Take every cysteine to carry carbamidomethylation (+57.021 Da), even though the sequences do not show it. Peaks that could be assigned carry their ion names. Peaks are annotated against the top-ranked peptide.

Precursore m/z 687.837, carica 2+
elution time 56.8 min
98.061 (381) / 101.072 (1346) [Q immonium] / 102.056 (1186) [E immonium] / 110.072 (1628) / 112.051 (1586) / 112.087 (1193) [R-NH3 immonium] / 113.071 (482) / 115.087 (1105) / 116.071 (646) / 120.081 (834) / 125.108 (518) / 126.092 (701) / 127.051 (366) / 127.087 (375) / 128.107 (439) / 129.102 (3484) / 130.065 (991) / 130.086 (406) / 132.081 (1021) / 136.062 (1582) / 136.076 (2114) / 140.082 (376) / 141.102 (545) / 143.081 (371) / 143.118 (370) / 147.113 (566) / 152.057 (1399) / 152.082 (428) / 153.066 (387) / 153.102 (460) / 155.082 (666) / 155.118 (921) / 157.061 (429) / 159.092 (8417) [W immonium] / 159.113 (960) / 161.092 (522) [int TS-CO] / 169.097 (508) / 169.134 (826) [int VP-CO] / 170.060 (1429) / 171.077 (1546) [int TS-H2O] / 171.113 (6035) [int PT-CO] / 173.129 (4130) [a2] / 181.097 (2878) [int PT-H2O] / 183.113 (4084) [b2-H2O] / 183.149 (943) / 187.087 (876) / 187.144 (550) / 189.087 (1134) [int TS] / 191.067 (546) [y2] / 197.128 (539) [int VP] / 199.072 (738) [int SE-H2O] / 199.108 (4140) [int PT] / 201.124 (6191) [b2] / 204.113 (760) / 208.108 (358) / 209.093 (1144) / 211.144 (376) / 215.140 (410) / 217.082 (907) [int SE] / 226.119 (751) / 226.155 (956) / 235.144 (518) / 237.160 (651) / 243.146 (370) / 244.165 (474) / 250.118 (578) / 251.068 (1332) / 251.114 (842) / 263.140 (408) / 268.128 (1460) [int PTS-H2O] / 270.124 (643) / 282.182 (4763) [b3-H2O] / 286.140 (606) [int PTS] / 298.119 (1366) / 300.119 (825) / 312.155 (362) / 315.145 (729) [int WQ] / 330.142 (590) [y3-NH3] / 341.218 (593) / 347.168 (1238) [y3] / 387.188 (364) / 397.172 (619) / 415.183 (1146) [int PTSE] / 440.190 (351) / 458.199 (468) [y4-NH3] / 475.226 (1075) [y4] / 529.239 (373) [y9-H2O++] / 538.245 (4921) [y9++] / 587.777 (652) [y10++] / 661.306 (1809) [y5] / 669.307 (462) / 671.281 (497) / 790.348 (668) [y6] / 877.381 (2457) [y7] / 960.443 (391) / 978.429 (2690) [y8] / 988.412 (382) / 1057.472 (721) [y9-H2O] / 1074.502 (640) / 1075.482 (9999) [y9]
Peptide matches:
  LSVPTSEWQRGD, probability 99%
Modified residues: none; Chemical formula: C59H91N17O21; Calculated monoisotopic mass: 1373.6575 Da; Backbone bonds with an ion: 9 of 11; Measured neutral mass: 1373.659 Da; Order not fixed by the main ion series: L1-S2, G11-D12

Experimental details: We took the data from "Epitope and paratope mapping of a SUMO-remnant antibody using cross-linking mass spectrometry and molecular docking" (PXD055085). Sample details: material: purified SUMO-remnant antibody; dose: 1 µg antibody; extract: LysC digest. The method of fragmentation was HCD.